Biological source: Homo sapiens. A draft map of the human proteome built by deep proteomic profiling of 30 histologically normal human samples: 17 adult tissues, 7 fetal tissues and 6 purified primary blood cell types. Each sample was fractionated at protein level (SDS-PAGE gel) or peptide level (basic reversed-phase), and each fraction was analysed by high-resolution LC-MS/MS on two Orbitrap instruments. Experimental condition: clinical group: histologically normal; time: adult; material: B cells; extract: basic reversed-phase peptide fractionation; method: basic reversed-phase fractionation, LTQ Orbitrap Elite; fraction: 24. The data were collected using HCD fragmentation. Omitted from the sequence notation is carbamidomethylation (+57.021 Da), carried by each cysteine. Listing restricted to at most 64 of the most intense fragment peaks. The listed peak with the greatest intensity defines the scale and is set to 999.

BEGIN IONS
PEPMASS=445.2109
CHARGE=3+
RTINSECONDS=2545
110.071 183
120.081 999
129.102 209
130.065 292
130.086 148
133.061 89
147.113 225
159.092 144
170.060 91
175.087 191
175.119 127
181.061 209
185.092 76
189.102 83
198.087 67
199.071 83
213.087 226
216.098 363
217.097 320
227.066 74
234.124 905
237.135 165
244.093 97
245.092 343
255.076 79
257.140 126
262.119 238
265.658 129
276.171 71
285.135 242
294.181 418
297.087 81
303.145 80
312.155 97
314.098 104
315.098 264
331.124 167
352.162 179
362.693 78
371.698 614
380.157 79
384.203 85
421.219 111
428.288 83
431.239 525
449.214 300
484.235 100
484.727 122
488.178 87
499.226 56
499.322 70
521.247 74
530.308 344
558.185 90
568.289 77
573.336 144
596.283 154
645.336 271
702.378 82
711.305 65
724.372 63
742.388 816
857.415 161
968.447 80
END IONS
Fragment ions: 147.11 (y1 +K); 294.18 (y2 +F); 431.24 (y3 +H); 530.31 (y4 +V); 265.66 (y4++); 645.34 (y5 +D); 742.39 (y6 +P); 371.70 (y6++); 857.42 (y7 +D); 262.12 (b2 +NF); 129.10 (y1-H2O); 130.09 (y1-NH3); 276.17 (y2-H2O); 724.37 (y6-H2O); 362.69 (y6-H2O++); 968.45 (y8-NH3); 484.24 (y8-H2O++); 484.73 (y8-NH3++); 245.09 (b2-NH3); 234.12 (a2); 185.09 (internal-DP-CO); 198.09 (internal-SQ-H2O); 213.09 (internal-DP); 216.10 (internal-SQ); 237.14 (internal-VH); 244.09 (internal-QD); 257.14 (internal-HF-CO); 285.14 (internal-HF); 312.16 (internal-PDV); 331.12 (internal-SQD); 352.16 (internal-DVH); 384.20 (internal-VHF); 449.21 (internal-PDVH); 499.23 (internal-DVHF); 596.28 (internal-PDVHF); 110.07 (immonium H); 120.08 (immonium F)
Matches: {"NFSQDPDVHFK": "99%"}
Modified residues: none; Elemental formula: C60H84N16O19; Calculated monoisotopic mass: 1332.6099 Da; Share of listed intensity explained: 74%; Backbone bonds with an ion: 8 of 10; From protein: Clathrin heavy chain 1 (CLTC, Q00610); Precursor neutral mass: 1332.611 Da; Order not shown by the fragments: N1-F2, S3-Q4